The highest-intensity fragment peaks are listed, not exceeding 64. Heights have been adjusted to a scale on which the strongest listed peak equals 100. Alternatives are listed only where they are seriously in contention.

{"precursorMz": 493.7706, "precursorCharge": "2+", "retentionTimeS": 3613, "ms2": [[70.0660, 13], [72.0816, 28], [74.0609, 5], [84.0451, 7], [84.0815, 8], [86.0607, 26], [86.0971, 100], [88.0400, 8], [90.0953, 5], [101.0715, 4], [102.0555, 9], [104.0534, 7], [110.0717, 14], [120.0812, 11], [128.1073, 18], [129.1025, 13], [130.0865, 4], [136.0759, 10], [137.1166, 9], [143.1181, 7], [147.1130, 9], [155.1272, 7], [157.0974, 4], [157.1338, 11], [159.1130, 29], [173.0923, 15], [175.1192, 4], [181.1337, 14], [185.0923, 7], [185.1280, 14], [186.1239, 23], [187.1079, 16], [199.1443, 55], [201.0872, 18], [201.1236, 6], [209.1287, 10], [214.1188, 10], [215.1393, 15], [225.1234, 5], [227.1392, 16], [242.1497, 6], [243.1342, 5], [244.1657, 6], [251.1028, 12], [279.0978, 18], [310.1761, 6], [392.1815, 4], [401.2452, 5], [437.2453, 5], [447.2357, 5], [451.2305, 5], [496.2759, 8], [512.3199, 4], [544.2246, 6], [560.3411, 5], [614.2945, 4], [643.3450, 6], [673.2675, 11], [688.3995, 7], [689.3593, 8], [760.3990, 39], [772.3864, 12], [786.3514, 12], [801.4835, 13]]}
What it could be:
1) (+42.01)-ALAELHYK: fair, 80%
Observed mass: 985.527 Da
Explained peaks: 84.0451 -> imm(E-H2O), 84.0815 -> imm(K-NH3), 86.0607 -> a(1), 86.0971 -> imm(L/I), 102.0555 -> imm(E), 110.0717 -> imm(H), 129.1025 -> y(1)-H2O, 130.0865 -> y(1)-NH3, 136.0759 -> imm(Y), 147.1130 -> y(1), 199.1443 -> a(2), 209.1287 -> b(2)-H2O, 227.1392 -> b(2), 310.1761 -> y(2), 437.2453 -> y(7)++, 447.2357 -> y(3), 451.2305 -> internal-AELH, 689.3593 -> y(5), 760.3990 -> y(6)

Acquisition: The sample originates from Drosophila melanogaster. Sample conditions: strain: S2R+; material: cells; silac mix: Hakai knockdown (heavy) vs lacZ control knockdown (light), forward. The digest was prepared with trypsin. Fragmentation was carried out by HCD, with Q Exactive Plus as the instrument.